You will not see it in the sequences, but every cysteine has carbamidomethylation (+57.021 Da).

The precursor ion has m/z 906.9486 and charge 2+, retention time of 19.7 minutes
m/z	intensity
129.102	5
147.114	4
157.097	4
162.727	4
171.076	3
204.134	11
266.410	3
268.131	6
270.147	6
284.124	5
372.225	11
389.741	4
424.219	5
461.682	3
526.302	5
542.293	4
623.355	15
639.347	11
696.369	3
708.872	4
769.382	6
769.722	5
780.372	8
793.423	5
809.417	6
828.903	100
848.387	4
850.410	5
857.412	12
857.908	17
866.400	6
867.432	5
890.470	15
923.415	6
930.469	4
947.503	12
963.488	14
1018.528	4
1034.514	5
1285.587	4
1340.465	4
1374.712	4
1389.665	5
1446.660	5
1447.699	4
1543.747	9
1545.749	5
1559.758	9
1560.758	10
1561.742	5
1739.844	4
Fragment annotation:
* 147.114 = y1
* 204.134 = y2
* 372.225 = y4
* 542.293 = y6
* 639.347 = y7
* 696.369 = y8
* 793.423 = y9
* 890.470 = y10
* 947.503 = y11
* 1018.528 = y12
* 1389.665 = y16
* 1559.758 = y18
* 780.372 = y18++
* 828.903 = y19++
* 857.412 = y20++
* 157.097 = b2
* 424.219 = b5
* 866.400 = b10
* 923.415 = b11
* 930.469 = y11-NH3
* 848.387 = b10-H2O
* 129.102 = a2
* 171.076 = int. P(ox)G
* 268.131 = int. GPP(ox)
* 284.124 = int. P(ox)GP(ox)
* 857.908 = y20++ 13C
* 1560.758 = y18 13C
Peptide call: VGPP(ox)GP(ox)SGNAGPPGPP(ox)GPAGK - 65%

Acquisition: Sample from Homo sapiens. The sample: material: nucleus pulposus cells; treatment: control IgG pull-down; extract: co-immunoprecipitate, SDS-PAGE in-gel digest. Proteolysis was carried out with trypsin. MS instrument: Q Exactive | fragmentation: HCD.